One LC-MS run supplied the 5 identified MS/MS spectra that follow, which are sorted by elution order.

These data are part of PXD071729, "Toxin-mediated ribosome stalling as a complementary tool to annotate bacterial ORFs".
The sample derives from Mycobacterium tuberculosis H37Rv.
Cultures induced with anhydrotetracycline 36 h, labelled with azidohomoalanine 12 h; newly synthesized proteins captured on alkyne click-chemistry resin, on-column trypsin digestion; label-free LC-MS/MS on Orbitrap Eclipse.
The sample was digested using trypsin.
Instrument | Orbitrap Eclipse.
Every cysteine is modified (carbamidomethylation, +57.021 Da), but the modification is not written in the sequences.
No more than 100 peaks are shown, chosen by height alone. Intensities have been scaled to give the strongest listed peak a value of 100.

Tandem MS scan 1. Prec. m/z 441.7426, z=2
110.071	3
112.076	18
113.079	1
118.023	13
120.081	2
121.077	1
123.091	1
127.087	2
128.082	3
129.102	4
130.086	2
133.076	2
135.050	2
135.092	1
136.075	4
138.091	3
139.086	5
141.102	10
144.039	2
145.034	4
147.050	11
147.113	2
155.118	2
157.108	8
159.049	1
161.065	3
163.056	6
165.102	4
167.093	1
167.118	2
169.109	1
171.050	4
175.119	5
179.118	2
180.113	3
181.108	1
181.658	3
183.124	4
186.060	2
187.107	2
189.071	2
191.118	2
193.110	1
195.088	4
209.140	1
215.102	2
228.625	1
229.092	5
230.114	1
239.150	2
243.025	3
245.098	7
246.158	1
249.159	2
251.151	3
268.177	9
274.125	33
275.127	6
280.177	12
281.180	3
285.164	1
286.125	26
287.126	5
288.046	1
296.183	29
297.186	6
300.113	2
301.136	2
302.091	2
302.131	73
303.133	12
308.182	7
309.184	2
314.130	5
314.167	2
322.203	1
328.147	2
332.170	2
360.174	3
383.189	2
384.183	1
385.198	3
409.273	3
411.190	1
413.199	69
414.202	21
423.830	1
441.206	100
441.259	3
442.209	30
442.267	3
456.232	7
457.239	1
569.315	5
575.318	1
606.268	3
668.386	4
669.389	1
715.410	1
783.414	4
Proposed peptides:
1. VDVIGHSR [90%]
Theoretical neutral mass: 881.4719 Da; Error: -1.4 ppm; Bonds covered: 5 of 7; Protein match: ESX-2 secretion system protein EccA2 (eccA2, P9WPH7); Observed mass: 881.471 Da
What each peak is:
157.108  y1-H2O
456.232  y4
175.119  y1
569.315  y5
668.386  y6
783.414  y7
110.071  imm H
215.102  b2
187.107  a2
314.167  b3
669.389  y6 iso1
457.239  y4 iso1
285.164  y5++

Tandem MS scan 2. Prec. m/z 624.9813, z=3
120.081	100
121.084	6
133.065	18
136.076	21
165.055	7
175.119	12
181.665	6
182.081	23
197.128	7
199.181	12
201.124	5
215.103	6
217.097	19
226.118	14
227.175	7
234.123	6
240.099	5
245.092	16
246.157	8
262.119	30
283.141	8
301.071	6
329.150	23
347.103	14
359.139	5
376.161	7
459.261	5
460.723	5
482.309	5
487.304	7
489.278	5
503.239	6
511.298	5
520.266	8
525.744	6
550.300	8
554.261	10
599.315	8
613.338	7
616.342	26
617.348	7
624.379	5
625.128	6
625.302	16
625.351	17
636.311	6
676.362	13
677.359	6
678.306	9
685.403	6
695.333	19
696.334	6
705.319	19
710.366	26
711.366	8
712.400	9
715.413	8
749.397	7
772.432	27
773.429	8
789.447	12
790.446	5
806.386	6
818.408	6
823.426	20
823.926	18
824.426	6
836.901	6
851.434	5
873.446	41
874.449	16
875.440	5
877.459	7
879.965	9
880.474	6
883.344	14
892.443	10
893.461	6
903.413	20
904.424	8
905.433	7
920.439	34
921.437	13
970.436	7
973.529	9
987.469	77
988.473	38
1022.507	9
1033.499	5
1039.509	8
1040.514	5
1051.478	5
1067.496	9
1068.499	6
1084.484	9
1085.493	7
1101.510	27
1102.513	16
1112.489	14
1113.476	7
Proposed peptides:
1. ATQIDVDEQTGVEQLAR [90%]
Theoretical neutral mass: 1871.9225 Da; Error: -0.2 ppm; Bonds covered: 6 of 16; Protein match: Phthioceranic/hydroxyphthioceranic acid synthase (pks2, P9WQE9); Observed mass: 1871.922 Da
What each peak is:
772.432  y7
1101.510  b10
616.342  y5
1102.513  b10 iso1
175.119  y1
892.443  y16-H2O++
1084.484  b10-NH3
715.413  y6
773.429  y7 iso1
283.141  b3-H2O
246.157  y2
599.315  y5-NH3
1085.493  b10-NH3 iso1
487.304  y4
617.348  y5 iso1
Further peaks fit a co-eluting peptide: DHDTEGLDIQIM[+15.9949]SQVR, charge 3, m/z 624.96; its peaks: y4 489.278, y5 636.311, y6 749.397, y7 877.459, b8 883.344

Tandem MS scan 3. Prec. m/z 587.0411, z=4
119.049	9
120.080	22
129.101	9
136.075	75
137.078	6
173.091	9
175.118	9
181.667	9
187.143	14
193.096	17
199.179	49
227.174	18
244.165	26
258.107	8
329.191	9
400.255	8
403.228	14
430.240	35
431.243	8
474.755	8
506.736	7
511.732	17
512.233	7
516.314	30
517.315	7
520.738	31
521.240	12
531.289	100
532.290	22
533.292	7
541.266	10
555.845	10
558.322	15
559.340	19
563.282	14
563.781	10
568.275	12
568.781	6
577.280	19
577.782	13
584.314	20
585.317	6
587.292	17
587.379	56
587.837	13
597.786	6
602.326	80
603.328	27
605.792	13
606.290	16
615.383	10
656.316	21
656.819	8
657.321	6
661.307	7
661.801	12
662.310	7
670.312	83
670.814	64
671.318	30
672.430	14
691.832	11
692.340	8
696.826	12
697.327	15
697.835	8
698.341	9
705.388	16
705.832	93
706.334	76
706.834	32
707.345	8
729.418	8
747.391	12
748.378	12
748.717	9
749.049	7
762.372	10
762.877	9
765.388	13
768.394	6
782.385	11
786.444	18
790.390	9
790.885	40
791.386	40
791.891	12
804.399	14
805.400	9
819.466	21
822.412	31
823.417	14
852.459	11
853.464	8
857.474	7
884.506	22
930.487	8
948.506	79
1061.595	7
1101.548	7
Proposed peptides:
1. AGFQFHHNTIGEALGYATTRPG [99%]
Theoretical neutral mass: 2344.1349 Da; Error: +0.2 ppm; Bonds covered: 12 of 21; Protein match: Epimerase family protein Rv2216 (Rv2216, P9WGP7); Observed mass: 2344.135 Da
What each peak is:
531.289  y5
705.832  b13++
670.312  b12++
602.326  y6
706.334  b13++ iso1
136.075  imm Y
670.814  b12++ iso1
791.386  b15++ iso1
790.885  b15++
430.240  y4
706.834  b13++ iso2
822.412  y8
520.738  b9++
671.318  b12++ iso2
603.328  y6 iso1
532.290  y5 iso1
120.080  imm F
584.314  y6-H2O
577.280  b10++
511.732  b9-H2O++
606.290  b11++ iso1
697.327  b13-H2O++ iso1
804.399  y8-H2O
823.417  y8 iso1
605.792  b11++
577.782  b10++ iso1
765.388  y7
791.891  b15++ iso2
696.826  b13-H2O++
568.275  b10-H2O++
661.801  b12-NH3++
521.240  b9++ iso1
782.385  p+++
762.372  b14++
173.091  y2
329.191  y3
698.341  b13-H2O++ iso3
762.877  b14++ iso1
805.400  y8-H2O iso1
258.107  int. GEA
697.835  b13-H2O++ iso2
431.243  y4 iso1
512.233  b9-H2O++ iso1
661.307  b12-H2O++
533.292  y5 iso2
137.078  imm Y iso1
568.781  b10-H2O++ iso1
585.317  y6-H2O iso1
Further peaks fit a co-eluting peptide: TLGTDAVDEAGNVIVER, charge 3, m/z 586.97; its peaks: y1 175.118, y3 403.228, y4 516.314, y5 615.383, y7 786.444, y10 1101.548

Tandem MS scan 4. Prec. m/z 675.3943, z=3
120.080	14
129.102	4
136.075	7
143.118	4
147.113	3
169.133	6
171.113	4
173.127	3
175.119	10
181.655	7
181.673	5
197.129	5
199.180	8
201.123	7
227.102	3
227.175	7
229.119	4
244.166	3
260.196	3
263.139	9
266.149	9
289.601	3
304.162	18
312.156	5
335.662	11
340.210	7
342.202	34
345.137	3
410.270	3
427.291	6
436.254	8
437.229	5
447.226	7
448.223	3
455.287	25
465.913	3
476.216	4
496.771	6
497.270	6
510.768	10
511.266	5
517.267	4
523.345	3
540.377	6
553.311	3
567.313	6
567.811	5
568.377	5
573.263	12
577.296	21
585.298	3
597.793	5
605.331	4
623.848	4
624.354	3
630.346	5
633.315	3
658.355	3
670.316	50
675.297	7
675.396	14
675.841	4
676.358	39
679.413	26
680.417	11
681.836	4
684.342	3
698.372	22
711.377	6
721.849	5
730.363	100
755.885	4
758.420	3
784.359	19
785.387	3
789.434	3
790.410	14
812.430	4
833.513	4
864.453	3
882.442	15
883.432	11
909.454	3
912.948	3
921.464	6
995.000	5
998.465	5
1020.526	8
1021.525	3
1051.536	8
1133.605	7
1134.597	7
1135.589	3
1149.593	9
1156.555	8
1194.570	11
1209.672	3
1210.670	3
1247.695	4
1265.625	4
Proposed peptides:
1. LHGLHVTDFLLVPPGALPK [90%]
Theoretical neutral mass: 2023.1619 Da; Error: -0.4 ppm; Bonds covered: 8 of 18; Protein match: Probable long-chain-fatty-acid--AMP ligase FadD30 (fadD30, P9WQ57); Observed mass: 2023.161 Da
What each peak is:
679.413  y7
675.396  p+++
120.080  imm F
680.417  y7 iso1
510.768  b9++
1020.526  b9
1133.605  b10
340.210  y7++
567.313  b10++
567.811  b10++ iso1
437.229  b8++
511.266  b9++ iso1
623.848  b11++
129.102  y1-H2O
147.113  y1
624.354  b11++ iso1
1021.525  b9 iso1
758.420  b7
244.166  y2

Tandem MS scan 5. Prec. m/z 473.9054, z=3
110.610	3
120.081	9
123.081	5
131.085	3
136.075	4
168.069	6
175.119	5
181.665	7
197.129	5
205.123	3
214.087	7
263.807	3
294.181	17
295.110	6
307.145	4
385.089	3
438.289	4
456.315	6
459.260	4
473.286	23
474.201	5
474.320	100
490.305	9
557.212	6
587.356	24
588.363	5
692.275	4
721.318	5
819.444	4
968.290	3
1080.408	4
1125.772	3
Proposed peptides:
1. FM[+15.9949]FDYIPPVFK [99%]
Theoretical neutral mass: 1418.6944 Da; Error: -0.1 ppm; Bonds covered: 6 of 10; Protein match: Probable succinate dehydrogenase [iron-sulfur subunit] (Succinic dehydrogenase) (Rv0248c, O53670); Observed mass: 1418.694 Da
What each peak is:
587.356  y5
294.181  y2
120.081  imm F
490.305  y4
295.110  b2
557.212  b4
588.363  y5 iso1
197.129  y3++
136.075  imm Y